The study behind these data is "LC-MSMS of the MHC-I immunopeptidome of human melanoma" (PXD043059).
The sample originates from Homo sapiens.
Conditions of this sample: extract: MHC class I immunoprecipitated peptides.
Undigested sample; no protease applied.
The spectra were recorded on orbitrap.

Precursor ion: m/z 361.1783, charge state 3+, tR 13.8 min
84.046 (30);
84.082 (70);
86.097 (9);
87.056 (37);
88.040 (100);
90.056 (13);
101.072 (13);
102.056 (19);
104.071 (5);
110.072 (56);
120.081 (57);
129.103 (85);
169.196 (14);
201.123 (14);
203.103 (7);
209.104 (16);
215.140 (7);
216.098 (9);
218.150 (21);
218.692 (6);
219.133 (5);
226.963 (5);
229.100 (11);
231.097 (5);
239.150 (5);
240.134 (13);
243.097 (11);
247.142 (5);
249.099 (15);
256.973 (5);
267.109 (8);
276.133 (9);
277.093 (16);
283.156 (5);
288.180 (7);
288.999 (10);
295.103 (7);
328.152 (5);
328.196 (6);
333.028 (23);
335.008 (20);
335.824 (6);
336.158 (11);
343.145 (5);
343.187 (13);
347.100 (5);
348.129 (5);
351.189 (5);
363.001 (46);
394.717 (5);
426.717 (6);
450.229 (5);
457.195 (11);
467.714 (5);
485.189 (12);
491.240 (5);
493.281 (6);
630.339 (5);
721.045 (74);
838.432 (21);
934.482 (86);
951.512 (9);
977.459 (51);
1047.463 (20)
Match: NEHAHFQKA, probability 0.99
Mods: none; Calculated monoisotopic mass: 1080.5101 Da; Precursor error: +2.7 ppm; Backbone bonds with an ion: 6 of 8; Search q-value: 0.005; Species: Homo sapiens; Observed mass: 1080.513 Da
Fragment ions: 90.056 [y(1) +A], 218.150 [y(2) +K], 493.281 [y(4) +FQ], 247.142 [y(4)++], 630.339 [y(5) +H], 351.189 [y(6)++ +A], 838.432 [y(7) +H], 201.123 [y(2)-NH3], 328.196 [y(3)-H2O], 87.056 [a(1)], 216.098 [a(2)], 84.046 [imm. E-H2O], 84.082 [imm. K-NH3], 101.072 [imm. Q], 102.056 [imm. E], 110.072 [imm. H], 120.081 [imm. F]